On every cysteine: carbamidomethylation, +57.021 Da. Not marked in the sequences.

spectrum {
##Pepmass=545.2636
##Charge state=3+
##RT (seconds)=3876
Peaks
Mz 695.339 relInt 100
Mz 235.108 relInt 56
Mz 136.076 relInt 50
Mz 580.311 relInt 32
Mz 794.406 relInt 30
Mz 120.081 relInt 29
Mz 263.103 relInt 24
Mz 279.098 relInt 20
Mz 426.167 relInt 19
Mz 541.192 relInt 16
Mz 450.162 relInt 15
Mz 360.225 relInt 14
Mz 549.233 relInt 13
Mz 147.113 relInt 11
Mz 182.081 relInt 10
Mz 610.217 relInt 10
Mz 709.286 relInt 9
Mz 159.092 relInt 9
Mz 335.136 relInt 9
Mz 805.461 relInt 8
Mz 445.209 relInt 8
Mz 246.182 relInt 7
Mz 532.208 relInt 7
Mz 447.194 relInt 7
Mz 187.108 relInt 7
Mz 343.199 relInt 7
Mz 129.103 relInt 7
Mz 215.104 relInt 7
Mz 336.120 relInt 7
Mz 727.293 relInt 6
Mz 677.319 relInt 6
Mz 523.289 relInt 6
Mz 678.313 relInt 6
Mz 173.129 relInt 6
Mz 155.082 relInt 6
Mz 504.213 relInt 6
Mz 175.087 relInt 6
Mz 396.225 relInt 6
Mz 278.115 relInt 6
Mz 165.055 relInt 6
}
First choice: DFYDVSLVDGYNVK
Certainty: confident, 99%
Mods: none | Formula: C75H108N16O25 | Matched intensity: 81% | Cleavages seen: 11 of 13 | Observed mass: 1632.769 Da | Order not fixed by the main ion series: D1-F2, V5-S6
Fragment assignments: {"120.081": "immonium F", "129.103": "y1-H2O", "136.076": "immonium Y", "147.113": "y1", "187.108": "internal-VS", "215.104": "internal-DV", "235.108": "a2", "246.182": "y2", "263.103": "b2", "278.115": "internal-YN", "279.098": "internal-YD", "335.136": "internal-GYN", "336.120": "internal-DGY", "343.199": "y3-NH3", "360.225": "y3", "426.167": "b3", "450.162": "internal-DGYN", "523.289": "y4", "541.192": "b4", "580.311": "y5", "678.313": "y6-NH3", "695.339": "y6", "709.286": "b6-H2O", "727.293": "b6", "794.406": "y7"}

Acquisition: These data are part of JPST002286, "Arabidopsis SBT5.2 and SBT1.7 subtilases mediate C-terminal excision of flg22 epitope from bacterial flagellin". The study sought Arabidopsis apoplastic proteases that cleave bacterial flagellin at the C-terminus of the flg22 epitope. Proteins secreted into submerged culture medium were separated by native two-dimensional electrophoresis, active gel pieces were found with a fluorescence-quenching substrate and identified by in-gel digestion proteomics. Flagellin digests made with medium from wild-type and subtilase mutant plants were compared, and the leaf apoplast proteome was compared with the submerged culture medium proteome. Sample conditions: organism: Arabidopsis thaliana; strain: Columbia; material: submerged culture medium; genotype: wild type; medium: B5 liquid medium with 1% sucrose; extract: Lys-C/trypsin digest. The digesting enzyme was trypsin. Acquisition details: instrument Q Exactive, fragmentation HCD.